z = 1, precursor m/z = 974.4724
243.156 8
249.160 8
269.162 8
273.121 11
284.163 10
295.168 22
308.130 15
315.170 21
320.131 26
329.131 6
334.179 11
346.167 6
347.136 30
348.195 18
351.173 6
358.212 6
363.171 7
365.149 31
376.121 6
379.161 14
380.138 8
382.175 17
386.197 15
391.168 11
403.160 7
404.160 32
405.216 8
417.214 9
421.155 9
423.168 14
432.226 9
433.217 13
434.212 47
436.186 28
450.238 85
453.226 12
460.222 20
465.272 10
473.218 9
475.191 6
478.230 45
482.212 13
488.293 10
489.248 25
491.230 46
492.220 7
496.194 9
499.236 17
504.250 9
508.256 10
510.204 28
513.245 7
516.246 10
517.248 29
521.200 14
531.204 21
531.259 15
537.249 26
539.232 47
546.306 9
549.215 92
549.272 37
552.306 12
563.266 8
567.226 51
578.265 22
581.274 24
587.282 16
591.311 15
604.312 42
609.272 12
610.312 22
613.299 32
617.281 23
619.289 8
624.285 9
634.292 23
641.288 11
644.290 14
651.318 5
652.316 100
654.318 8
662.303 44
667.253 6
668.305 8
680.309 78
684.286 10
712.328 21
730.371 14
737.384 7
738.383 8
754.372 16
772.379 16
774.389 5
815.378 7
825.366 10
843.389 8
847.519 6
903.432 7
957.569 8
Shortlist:
- AMYGSGIYL, 99%
Mods: none
Chemical formula: C45H67N9O13S
Theoretical neutral mass: 973.4579 Da
Precursor error: +7.4 ppm
Share of listed intensity explained: 33%
Cleavages seen: 5 of 8
Protein's organism: Homo sapiens
Residues whose order the peaks leave open: M2-G4, Y8-L9
Peaks accounted for: 295.168 = y2, 465.272 = y4, 552.306 = y5, 903.432 = y8, 423.168 = b4, 510.204 = b5, 567.226 = b6, 680.309 = b7, 591.311 = y6-H2O, 754.372 = y7-H2O, 549.215 = b6-H2O, 662.303 = b7-H2O, 825.366 = b8-H2O, 482.212 = a5, 539.232 = a6, 652.316 = a7, 308.130 = internal YGS, 315.170 = internal GSGI, 334.179 = internal GIY, 365.149 = internal YGSG

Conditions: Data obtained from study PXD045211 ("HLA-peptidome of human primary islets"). Source organism: Homo sapiens. Islets lysed by bead beating in IGEPAL buffer; HLA-I complexes immunoprecipitated with W6/32 beads, peptides acid-eluted, 5 kDa filtered, C18 cleaned; nanoElute Aurora C18 60 min gradient on timsTOF SCP, DDA-PASEF. The sample: material: pancreatic islets; clinical group: non-diabetic donor; treatment: none (untreated); extract: HLA class I-bound peptides (W6/32 immunoprecipitation). Undigested sample; no protease applied. Acquired on timsTOF SCP.